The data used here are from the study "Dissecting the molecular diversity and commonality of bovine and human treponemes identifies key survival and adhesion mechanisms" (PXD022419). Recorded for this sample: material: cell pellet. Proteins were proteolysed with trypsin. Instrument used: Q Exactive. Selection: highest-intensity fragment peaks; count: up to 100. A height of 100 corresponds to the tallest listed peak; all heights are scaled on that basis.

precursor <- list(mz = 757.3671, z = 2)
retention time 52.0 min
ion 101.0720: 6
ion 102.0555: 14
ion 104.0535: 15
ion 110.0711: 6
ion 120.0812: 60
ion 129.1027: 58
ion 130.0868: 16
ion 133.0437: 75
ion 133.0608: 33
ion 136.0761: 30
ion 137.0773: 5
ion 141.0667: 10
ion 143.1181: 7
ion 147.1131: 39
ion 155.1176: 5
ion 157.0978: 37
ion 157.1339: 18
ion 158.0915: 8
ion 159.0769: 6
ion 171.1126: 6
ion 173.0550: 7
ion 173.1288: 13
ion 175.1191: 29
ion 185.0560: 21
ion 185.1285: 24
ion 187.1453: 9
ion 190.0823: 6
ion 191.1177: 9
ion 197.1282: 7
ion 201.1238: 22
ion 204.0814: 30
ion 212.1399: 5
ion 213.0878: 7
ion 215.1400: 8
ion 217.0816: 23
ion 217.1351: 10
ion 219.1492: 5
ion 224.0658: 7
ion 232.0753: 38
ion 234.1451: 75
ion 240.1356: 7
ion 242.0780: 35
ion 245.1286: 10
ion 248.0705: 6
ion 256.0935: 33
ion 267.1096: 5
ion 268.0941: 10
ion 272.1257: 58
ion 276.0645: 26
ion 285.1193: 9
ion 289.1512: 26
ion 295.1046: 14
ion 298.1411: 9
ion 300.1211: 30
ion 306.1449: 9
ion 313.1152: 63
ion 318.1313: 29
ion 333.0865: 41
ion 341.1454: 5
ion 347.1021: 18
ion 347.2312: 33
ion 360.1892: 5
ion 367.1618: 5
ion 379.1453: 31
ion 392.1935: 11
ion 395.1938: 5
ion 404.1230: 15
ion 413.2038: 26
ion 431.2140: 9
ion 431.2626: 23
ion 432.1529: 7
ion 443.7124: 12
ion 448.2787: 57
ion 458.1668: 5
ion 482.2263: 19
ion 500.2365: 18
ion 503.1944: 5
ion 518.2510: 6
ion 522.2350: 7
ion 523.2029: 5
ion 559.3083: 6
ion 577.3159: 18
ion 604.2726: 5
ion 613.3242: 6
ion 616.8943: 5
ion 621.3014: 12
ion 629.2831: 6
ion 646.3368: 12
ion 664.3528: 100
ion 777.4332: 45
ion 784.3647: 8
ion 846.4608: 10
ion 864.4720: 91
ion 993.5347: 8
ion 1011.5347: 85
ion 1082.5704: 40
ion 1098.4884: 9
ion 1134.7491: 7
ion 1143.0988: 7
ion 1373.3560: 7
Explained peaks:
m/z 147.1131: y1
m/z 234.1451: y2
m/z 347.2312: y3
m/z 448.2787: y4
m/z 577.3159: y5
m/z 664.3528: y6
m/z 777.4332: y7
m/z 864.4720: y8
m/z 1011.5347: y9
m/z 1082.5704: y10
m/z 157.0978: b2
m/z 272.1257: b3
m/z 432.1529: b4
m/z 503.1944: b5
m/z 130.0868: y1-NH3
m/z 559.3083: y5-H2O
m/z 646.3368: y6-H2O
m/z 846.4608: y8-H2O
m/z 993.5347: y9-H2O
m/z 129.1027: a2
m/z 173.0550: internal GD
m/z 173.1288: internal SI-CO
m/z 187.1453: internal TL-CO
m/z 197.1282: internal TL-H2O
m/z 201.1238: internal SI
m/z 204.0814: internal C(+57.02)A-CO
m/z 215.1400: internal TL
m/z 217.0816: internal SE
m/z 232.0753: internal C(+57.02)A
m/z 248.0705: internal DC(+57.02)-CO
m/z 276.0645: internal DC(+57.02)
m/z 300.1211: internal SET-H2O
m/z 306.1449: internal AFS
m/z 318.1313: internal SET
m/z 333.0865: internal GDC(+57.02)
m/z 347.1021: internal DC(+57.02)A
m/z 379.1453: internal C(+57.02)AF
m/z 404.1230: internal GDC(+57.02)A
m/z 431.2140: internal ISET
m/z 102.0555: immonium E
m/z 120.0812: immonium F
m/z 133.0437: immonium C(cam)
Sequences that fit: {"VGDC(+57.02)AFSISETLSK": 0.99}
Monoisotopic mass: 1512.7130 Da
Cleavages seen: 12 of 13
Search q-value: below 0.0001
Source protein: PhoU domain-containing protein (HMPREF9195_01458, A0AA87NQD7)
Location: 539-552
Order not fixed by the main ion series: V1-G2